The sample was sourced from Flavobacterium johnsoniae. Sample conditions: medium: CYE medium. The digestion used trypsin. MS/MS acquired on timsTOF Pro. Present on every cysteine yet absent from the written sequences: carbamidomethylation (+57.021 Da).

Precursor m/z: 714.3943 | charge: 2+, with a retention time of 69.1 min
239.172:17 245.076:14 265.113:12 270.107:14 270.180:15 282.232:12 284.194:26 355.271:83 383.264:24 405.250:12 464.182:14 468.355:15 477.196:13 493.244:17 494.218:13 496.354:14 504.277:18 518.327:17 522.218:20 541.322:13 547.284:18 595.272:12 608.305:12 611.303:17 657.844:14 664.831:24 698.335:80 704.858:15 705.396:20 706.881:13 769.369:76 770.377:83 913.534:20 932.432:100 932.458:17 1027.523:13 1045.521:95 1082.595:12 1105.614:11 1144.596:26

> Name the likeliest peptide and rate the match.
  IGLVLYASEAYTK (confidence 99%)

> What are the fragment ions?
ion	m/z
y5+	611.303
y6+	698.335
y7+	769.369
y8+	932.432
y9+	1045.521
y10+	1144.596
y12++	657.844
b3+	284.194
b4+	383.264
b5+	496.354
y9-H2O+	1027.523
a4+	355.271
a5+	468.355
precursor-H2O++	705.396
internal-GLV	270.180